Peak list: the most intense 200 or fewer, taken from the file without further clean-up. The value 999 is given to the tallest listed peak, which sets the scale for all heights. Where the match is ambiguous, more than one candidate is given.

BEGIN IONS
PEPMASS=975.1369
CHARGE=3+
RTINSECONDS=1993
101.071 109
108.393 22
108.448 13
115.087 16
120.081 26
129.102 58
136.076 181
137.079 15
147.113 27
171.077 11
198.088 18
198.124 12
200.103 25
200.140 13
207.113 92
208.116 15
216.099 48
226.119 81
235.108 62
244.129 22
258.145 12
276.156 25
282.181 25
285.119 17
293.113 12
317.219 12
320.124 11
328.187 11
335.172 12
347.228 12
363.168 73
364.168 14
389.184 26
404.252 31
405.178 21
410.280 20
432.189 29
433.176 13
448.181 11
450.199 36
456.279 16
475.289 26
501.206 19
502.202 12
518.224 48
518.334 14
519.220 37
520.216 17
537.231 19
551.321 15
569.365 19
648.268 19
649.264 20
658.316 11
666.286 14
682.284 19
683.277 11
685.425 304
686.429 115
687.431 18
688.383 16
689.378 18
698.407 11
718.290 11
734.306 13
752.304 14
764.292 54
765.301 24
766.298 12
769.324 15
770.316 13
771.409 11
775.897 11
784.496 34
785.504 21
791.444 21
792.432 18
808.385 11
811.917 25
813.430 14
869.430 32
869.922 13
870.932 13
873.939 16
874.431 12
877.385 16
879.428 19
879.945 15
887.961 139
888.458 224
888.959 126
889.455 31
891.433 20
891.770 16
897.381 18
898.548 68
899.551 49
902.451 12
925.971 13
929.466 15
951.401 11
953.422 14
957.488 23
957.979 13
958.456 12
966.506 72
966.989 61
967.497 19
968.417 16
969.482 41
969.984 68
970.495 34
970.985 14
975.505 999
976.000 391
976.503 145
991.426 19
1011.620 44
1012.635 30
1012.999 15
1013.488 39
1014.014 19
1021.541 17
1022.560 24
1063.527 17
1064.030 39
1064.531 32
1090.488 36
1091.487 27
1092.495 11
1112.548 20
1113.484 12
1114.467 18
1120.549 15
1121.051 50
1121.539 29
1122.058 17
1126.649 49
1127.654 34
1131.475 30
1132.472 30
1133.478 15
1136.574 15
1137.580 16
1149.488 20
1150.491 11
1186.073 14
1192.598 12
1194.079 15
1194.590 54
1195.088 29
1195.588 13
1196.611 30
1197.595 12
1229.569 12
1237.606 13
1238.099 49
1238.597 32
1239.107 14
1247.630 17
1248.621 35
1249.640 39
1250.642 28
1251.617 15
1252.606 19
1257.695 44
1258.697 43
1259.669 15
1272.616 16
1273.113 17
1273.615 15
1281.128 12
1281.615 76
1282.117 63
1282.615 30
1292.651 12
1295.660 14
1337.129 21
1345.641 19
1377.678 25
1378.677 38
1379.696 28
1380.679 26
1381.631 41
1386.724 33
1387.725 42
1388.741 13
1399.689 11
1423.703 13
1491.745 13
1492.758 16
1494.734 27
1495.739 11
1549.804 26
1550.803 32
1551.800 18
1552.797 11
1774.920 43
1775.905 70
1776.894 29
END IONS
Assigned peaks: y1 +K (147.11), y2 +E (276.16), y3 +K (404.25), y4 +A (475.29), y6 +PL (685.43), y7 +V (784.50), y8 +N (898.55), y9 +I (1011.62), y10 +D (1126.65), y11 +M (1257.70), y12 +E (1386.72), y13 +Y (1549.80), y15 +PQ (1774.92), y15^2+ (887.96), y16^2+ +Y (969.48), y17^2+ +S (1013.00), y18^2+ +T (1063.53), y19^2+ +N (1120.55), y20^2+ +F (1194.08), y21^2+ +S (1237.61), y22^2+ +S (1281.13), y24^2+ +AQ (1380.68), b2 +YA (235.11), b3 +Q (363.17), b4 +S (450.20), b5 +S (537.23), b10 (1149.49), y1-H2O (129.10), y2-H2O (258.15), y22-NH3^2+ (1272.62), b4-H2O (432.19), b4-NH3 (433.18), b5-H2O (519.22), b6-H2O (666.29), b9-H2O (968.42), b10-H2O (1131.48), b10-NH3 (1132.47), a2 (207.11), a3 (335.17), internal-QS-H2O (198.09), internal-PQ-CO (198.12), internal-AQ (200.10), internal-AK (200.14), internal-QS (216.10), internal-PQ (226.12), internal-PLA (282.18), internal-YE (293.11), internal-YPQ (389.18), internal-PLAK (410.28), internal-PQYE (518.22), internal-PQYEM (649.26), internal-PQYEMD (764.29), immonium Q (101.07), immonium F (120.08), immonium Y (136.08), immonium Y 13C (137.08), a2 13C (208.12), b3 13C (364.17), y6 13C (686.43), y6 13C2 (687.43), internal-PQYEMD 13C (765.30), internal-PQYEMD 13C2 (766.30), y7 13C (785.50), y15^2+ 13C (888.46), y15^2+ 13C2 (888.96), y15^2+ 13C3 (889.46), y8 13C (899.55), y16^2+ 13C (969.98), y18^2+ 13C (1064.03), y18^2+ 13C2 (1064.53), y10 13C (1127.65), b10-NH3 13C (1133.48), b10 13C (1150.49), y11 13C (1258.70), y22-NH3^2+ 13C (1273.11), y22-NH3^2+ 13C2 (1273.62), y12 13C (1387.73), y13 13C (1550.80), y13 13C2 (1551.80), y13 13C3 (1552.80)
Rank 1: YAQSSFNTSYPQYEMDINVPLAKEK
Certainty: firm
Modifications: none
Monoisotopic mass: 2922.3746 Da
Precursor mass error: +4.9 ppm
Backbone bonds with an ion: 22 of 24
Source protein: Transporter, hydrophobe/amphiphile efflux-1 (HAE1) family (Celly_2348, F0RGW3)
Taxon: Cellulophaga lytica
Observed mass: 2922.389 Da
Residues whose order the peaks leave open: P11-Q12, P20-L21

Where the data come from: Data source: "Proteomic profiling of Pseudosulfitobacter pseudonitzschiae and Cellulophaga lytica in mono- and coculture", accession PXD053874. The study covers Cellulophaga lytica and Pseudosulfitobacter pseudonitzschiae. Cleaved with trypsin. Instrument: Orbitrap Exploris 480 (fragmentation by HCD).